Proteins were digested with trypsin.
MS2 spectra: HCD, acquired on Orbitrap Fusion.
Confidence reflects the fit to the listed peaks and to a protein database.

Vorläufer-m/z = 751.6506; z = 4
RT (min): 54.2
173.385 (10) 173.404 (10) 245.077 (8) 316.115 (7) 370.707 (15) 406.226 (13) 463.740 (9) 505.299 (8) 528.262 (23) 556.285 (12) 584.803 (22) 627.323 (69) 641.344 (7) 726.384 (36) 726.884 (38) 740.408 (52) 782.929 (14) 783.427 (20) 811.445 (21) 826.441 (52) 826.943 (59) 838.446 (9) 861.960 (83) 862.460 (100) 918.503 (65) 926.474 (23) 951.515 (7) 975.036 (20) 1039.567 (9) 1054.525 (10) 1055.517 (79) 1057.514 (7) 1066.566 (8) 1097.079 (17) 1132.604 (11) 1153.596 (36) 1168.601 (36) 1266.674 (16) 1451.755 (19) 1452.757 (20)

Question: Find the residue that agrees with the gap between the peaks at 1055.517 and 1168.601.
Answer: A gap of 113.084 fits leucine or isoleucine (L/I), residue mass 113.084.

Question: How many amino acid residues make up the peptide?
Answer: Residues: 27.

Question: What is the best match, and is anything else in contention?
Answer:
1. RANDVAIADQ[Deamidated]LLASIGQISDIFWETKK	confident, 99%

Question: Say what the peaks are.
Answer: 245.08 [internal DQ[Deamidated]], 316.12 [internal ADQ[Deamidated]], 370.71 [b(7)^2], 406.23 [b(8)^2], 463.74 [b(9)^2], 505.30 [y(4)], 528.26 [b(10)^2], 556.29 [b(5)], 584.80 [b(11)^2], 627.32 [b(6)], 641.34 [b(12)^2], 726.38 [y(12)^2], 726.88 [y(12)^2 13C], 740.41 [b(7)], 782.93 [y(13)^2], 783.43 [y(13)^2 13C], 811.45 [b(8)], 826.44 [y(14)^2], 826.94 [y(14)^2 13C], 838.45 [y(6)], 861.96 [y(15)^2], 862.46 [y(15)^2 13C], 918.50 [y(16)^2], 926.47 [b(9)], 975.04 [y(17)^2], 1039.57 [y(18)^2], 1055.52 [b(10)], 1066.57 [y(8)], 1097.08 [y(19)^2], 1132.60 [y(20)^2], 1153.60 [y(9)], 1168.60 [b(11)], 1266.67 [y(10)], 1451.76 [y(12)], 1452.76 [y(12) 13C]

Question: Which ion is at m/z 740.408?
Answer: The peak at m/z 740.408 is the ion b(7), which here means the first 7 residues (RANDVAI), charge 1+.

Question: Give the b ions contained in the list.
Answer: b5, b6, b7, b8, b9, b10, b11 and b12.

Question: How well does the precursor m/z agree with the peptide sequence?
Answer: The calculated m/z equals 751.6501; accordingly, the error equals +0.7 ppm.

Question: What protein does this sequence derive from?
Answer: Superoxide dismutase [Ni] (sodN, A0A0D8FWJ3), residues 177 to 203.